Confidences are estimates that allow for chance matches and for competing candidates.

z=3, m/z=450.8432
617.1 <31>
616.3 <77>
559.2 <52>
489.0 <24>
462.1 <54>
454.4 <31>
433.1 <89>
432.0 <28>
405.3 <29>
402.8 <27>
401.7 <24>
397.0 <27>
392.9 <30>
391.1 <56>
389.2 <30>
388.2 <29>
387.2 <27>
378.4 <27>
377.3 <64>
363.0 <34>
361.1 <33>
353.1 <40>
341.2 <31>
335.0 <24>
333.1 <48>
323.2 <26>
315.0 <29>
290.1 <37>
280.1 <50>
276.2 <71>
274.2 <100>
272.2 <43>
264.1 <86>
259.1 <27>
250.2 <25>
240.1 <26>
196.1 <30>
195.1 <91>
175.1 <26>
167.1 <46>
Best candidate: EM[+15.9949]S[+79.9663]PGHGPGETR (confidence 99%)
Modified residues: oxidation on M2 and phosphorylation on S3; Formula: C50H80N17O23PS; Calculated monoisotopic mass: 1349.5071 Da; Precursor error: +0.5 ppm; Share of listed intensity explained: 31%; Cleavages seen: 8 of 11; Protein match: Band 4.1-like protein 2 (Epb41l2, O70318); Protein's organism: Mus musculus
Annotated peaks: 616.3 = y6, 276.2 = y2, 377.3 = y7^2+, 462.1 = y4, 559.2 = y5, 454.4 = y9^2+, 617.1 = y6 M+1, 405.3 = y3, 387.2 = y3-H2O, 259.1 = y2-NH3 or b2-H2O, 175.1 = y1, 489.0 = y10-H3PO4^2+ or b10-H3PO4^2+

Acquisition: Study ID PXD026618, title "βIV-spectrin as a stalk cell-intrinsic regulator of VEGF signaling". The sample comes from Mus musculus. Conditions of this sample: material: endothelial cells; extract: phosphopeptide enrichment, Fe-NTA. Analysis was carried out on Orbitrap Fusion Lumos. MS2 resolution: low (0.5 m/z tolerance).